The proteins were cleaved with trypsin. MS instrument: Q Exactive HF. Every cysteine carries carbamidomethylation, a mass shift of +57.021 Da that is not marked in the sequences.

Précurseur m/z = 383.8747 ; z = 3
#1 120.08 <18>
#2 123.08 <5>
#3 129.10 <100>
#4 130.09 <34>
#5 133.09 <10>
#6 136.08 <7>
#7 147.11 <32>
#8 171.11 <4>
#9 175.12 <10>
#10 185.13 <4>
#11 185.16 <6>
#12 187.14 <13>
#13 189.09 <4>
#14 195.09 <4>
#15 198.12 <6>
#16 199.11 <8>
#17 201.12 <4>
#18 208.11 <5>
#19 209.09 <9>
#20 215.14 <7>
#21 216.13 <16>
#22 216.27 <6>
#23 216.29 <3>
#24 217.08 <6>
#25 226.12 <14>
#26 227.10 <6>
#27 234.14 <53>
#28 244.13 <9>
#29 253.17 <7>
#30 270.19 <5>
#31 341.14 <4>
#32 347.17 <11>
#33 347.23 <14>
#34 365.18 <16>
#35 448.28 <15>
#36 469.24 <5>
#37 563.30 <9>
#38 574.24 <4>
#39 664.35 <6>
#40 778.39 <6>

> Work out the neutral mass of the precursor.
First m/z − 1.00728, then × 3: 1148.602 Da.

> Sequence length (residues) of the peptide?
Its length is 10 residues.

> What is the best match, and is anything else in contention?
KDKNTDTLSK - 99%

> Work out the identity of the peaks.
147.11 y1; 234.14 y2; 347.23 y3; 448.28 y4; 563.30 y5; 664.35 y6; 778.39 y7; 244.13 b2; 129.10 y1-H2O; 130.09 y1-NH3; 226.12 b2-H2O; 227.10 b2-NH3; 469.24 b4-NH3; 216.13 a2; 187.14 int TL-CO; 189.09 int TD-CO; 201.12 int LS; 215.14 int TL; 217.08 int TD

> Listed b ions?
b2.

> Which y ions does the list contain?
y1, y2, y3, y4, y5, y6 and y7.